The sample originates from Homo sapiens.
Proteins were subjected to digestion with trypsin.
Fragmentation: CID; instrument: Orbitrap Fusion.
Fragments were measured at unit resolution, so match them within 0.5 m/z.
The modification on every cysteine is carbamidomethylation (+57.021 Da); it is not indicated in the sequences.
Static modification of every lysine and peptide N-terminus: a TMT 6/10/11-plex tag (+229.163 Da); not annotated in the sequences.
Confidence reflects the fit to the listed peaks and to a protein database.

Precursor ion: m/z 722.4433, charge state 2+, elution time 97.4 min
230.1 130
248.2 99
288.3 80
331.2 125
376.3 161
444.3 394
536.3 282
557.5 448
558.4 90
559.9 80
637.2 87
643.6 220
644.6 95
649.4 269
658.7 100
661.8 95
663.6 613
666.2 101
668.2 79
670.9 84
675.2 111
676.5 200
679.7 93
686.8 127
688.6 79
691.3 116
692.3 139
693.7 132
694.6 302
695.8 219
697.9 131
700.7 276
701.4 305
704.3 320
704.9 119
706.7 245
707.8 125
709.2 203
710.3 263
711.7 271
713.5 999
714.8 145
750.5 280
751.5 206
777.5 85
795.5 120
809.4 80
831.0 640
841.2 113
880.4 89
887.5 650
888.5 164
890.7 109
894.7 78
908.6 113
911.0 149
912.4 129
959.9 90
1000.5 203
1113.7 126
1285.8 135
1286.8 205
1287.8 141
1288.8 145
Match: TLLHTLCK
Estimated probability: 0.99
Mods: only the fixed ones
Calculated mass: 1442.8685 Da
Precursor mass error: +2.5 ppm
Explained intensity: 41%
Backbone bonds with an ion: 7 of 7
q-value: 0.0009
Measured neutral mass: 1442.872 Da
Order not fixed by the main ion series: none
Marked peaks:
* 713.5 = p-H2O++
* 887.5 = y5
* 557.5 = b3
* 444.3 = b2 or y5++
* 694.6 = b4
* 536.3 = y2
* 750.5 = y4
* 649.4 = y3
* 1000.5 = y6
* 676.5 = b4-H2O
* 888.5 = y5 iso1
* 376.3 = y1
* 1113.7 = y7
* 331.2 = b1
* 795.5 = b5
* 908.6 = b6
* 890.7 = b6-H2O
* 558.4 = b3 iso1
* 777.5 = b5-H2O